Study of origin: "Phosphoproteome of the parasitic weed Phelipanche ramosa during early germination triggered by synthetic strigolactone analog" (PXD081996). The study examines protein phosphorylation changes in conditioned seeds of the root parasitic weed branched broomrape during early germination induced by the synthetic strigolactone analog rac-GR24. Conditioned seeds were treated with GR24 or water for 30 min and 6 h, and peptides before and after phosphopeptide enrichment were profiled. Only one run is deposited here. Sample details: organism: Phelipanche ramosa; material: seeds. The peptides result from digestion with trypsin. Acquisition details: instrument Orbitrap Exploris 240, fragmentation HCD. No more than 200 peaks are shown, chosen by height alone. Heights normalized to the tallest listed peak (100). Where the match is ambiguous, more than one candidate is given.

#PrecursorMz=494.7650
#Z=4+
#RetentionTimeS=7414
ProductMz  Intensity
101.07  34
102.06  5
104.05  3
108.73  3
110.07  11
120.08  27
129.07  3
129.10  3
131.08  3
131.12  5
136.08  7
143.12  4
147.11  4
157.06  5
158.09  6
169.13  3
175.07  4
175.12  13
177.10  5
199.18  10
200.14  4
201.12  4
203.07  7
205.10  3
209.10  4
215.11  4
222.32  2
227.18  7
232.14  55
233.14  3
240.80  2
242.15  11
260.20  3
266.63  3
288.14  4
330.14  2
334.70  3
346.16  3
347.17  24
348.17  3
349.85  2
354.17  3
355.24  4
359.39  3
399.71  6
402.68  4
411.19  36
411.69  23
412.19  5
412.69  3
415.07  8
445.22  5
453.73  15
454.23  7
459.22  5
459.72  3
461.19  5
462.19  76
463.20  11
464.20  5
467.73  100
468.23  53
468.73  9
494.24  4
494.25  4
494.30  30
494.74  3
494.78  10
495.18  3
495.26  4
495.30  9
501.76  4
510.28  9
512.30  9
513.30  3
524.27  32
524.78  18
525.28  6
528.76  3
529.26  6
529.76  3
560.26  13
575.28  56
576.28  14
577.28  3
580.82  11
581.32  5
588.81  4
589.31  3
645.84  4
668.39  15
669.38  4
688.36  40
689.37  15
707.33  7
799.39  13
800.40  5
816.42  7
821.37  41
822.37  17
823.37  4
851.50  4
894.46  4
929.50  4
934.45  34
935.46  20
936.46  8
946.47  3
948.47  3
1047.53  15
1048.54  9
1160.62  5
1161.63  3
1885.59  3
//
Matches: {"AHHDVFNILLQLLDDGR": "near certain"}
Chemical formula: C88H138N26O26
Precursor mass error: +1.7 ppm
Matched intensity: 78%
Backbone bonds with an ion: 15 of 16
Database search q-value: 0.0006
Measured neutral mass: 1975.031 Da
Ions assigned:
101.07: imm Q
110.07: imm H
120.08: imm F
158.09: y1-NH3
175.12: y1
199.18: internal IL-CO
209.10: b2
215.11: y2-NH3
227.18: internal IL
232.14: y2
233.14: y2 M+1
242.15: internal LQ
288.14: y5 2+
330.14: y3-NH3
346.16: b3
347.17: y3
348.17: y3 M+1
349.85: b9 3+
354.17: b6 2+
355.24: internal LLQ
399.71: y7-H2O 2+
402.68: b7-NH3 2+
411.19: b7 2+
411.69: b7 2+ M+1
412.19: b7 2+ M+2
412.69: b7 2+ M+3
459.22: b8-NH3 2+
459.72: b8-NH3 2+ M+1
461.19: b4
462.19: y4
463.20: y4 M+1
464.20: y4 M+2
467.73: b8 2+
468.23: b8 2+ M+1
468.73: b8 2+ M+2
524.27: b9 2+
524.78: b9 2+ M+1
525.28: b9 2+ M+2
560.26: b5
575.28: y5
576.28: y5 M+1
577.28: y5 M+2
580.82: b10 2+
581.32: b10 2+ M+1
688.36: y6
689.37: y6 M+1
707.33: b6
799.39: y7-NH3
800.40: y7-NH3 M+1
816.42: y7
821.37: b7
822.37: b7 M+1
823.37: b7 M+2
929.50: y8
934.45: b8
935.46: b8 M+1
936.46: b8 M+2
1047.53: b9
1048.54: b9 M+1
1160.62: b10
1161.63: b10 M+1